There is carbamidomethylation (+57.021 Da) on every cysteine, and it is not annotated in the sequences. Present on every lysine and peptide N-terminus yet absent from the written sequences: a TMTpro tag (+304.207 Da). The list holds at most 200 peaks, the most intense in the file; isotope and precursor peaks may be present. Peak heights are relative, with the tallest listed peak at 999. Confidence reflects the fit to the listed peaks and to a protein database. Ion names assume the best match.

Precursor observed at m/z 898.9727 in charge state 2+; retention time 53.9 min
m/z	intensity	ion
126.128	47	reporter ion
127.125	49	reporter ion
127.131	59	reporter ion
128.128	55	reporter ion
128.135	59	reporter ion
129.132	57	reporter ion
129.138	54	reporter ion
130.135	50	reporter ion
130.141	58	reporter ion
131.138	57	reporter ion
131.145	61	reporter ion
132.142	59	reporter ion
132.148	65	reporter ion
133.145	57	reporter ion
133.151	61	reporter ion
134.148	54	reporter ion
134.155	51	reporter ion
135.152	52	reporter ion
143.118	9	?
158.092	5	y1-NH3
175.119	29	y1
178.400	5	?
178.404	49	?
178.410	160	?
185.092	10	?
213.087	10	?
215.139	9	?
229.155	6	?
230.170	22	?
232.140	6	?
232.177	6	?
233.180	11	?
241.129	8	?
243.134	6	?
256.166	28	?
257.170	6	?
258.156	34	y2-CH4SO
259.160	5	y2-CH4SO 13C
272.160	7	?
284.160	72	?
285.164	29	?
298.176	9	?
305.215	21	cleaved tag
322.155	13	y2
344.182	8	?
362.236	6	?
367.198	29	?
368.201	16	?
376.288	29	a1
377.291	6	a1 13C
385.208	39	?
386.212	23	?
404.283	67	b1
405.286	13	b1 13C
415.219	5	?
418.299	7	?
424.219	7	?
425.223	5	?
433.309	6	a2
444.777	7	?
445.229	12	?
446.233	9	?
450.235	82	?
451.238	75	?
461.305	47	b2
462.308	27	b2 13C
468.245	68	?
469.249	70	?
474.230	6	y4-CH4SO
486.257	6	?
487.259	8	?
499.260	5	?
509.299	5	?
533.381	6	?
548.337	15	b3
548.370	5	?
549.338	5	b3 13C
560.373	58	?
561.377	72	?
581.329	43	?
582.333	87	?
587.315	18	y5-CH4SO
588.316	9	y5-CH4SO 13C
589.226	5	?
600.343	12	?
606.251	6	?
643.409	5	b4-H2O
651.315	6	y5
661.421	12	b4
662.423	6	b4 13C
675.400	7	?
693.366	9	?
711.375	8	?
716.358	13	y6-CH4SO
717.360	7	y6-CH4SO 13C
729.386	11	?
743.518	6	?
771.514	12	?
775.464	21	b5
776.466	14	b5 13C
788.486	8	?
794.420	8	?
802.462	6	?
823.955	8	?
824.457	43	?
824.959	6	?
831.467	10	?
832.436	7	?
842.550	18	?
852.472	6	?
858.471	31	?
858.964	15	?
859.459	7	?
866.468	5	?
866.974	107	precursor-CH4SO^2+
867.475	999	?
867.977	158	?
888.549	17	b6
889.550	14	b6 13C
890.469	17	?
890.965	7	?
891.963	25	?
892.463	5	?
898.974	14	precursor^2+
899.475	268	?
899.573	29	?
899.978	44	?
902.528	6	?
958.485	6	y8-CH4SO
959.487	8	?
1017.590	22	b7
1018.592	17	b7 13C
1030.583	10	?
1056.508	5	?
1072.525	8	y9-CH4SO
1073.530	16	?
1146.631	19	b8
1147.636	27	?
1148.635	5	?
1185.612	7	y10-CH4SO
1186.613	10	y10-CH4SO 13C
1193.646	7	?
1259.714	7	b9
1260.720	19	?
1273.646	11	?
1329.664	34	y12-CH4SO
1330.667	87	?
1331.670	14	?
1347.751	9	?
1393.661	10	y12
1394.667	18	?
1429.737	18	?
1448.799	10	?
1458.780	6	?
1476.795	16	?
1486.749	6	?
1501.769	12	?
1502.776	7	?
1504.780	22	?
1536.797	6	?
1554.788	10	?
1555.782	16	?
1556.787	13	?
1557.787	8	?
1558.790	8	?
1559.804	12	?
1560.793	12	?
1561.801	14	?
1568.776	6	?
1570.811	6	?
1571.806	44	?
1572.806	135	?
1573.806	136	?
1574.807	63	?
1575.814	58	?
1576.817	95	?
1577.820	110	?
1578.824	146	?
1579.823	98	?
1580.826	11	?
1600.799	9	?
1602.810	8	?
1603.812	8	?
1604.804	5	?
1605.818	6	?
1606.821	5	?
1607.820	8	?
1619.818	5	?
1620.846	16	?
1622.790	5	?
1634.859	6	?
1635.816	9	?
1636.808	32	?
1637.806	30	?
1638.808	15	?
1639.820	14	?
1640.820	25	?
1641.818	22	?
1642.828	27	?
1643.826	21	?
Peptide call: VGSLNLEELSEM(ox)R
Confidence in the match: very likely, 90%
Precursor error: -0.1 ppm
Explained intensity: 27%
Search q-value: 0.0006
Source protein: Protein OS-9 (OS9, Q13438)
Protein positions: 28-40
Taxon: Homo sapiens
Peptide ends: one end was not made by the enzyme
Order not fixed by the main ion series: S10-E11

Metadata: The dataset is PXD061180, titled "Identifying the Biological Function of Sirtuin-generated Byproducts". Sample source (organism): Homo sapiens. The peptides come from proteins digested with trypsin. For these measurements the instrument was Orbitrap Fusion Lumos and fragmentation was done by HCD.